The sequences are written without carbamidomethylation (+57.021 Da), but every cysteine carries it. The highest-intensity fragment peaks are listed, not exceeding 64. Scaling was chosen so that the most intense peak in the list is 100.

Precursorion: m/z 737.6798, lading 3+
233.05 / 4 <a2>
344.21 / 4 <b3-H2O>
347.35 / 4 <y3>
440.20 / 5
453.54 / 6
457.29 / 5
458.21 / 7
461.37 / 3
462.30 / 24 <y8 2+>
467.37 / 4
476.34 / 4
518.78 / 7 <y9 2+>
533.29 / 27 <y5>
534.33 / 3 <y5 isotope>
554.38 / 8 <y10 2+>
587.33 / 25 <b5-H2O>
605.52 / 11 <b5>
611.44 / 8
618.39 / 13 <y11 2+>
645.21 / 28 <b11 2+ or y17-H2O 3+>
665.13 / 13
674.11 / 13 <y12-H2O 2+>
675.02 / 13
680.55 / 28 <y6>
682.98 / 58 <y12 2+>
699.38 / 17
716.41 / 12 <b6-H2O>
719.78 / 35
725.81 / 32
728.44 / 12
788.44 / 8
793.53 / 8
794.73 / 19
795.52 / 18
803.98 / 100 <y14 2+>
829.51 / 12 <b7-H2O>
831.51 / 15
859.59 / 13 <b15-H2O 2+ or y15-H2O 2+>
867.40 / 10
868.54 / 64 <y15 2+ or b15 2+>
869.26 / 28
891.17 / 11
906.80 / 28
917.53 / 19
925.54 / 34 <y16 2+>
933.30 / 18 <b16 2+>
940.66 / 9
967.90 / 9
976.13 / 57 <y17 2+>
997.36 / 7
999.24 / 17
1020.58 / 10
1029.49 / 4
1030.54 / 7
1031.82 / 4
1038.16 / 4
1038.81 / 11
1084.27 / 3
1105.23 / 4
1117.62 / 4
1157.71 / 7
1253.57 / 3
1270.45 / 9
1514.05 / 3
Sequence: EMTNEEIEQAIKDFGEATR (prob. 99%)
Elemental formula: C92H147N25O36S; Monoisotopic mass: 2210.0161 Da; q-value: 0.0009; Organism: Staphylococcus aureus; Precursor neutral mass: 2210.018 Da

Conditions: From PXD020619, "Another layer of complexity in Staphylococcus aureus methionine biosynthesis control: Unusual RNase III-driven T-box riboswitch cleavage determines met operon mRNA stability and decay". Sample source (organism): Staphylococcus aureus subsp. aureus str. Newman. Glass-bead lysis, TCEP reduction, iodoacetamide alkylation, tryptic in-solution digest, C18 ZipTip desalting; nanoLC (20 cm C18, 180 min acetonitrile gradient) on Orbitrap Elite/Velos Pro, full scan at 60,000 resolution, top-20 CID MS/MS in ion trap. Sample details: strain: Newman; material: cells; medium: chemically defined medium without methionine; treatment: methionine addition after methionine deprivation; dose: 10 mM methionine. The digestion used trypsin. Fragment tolerance: 0.5 m/z.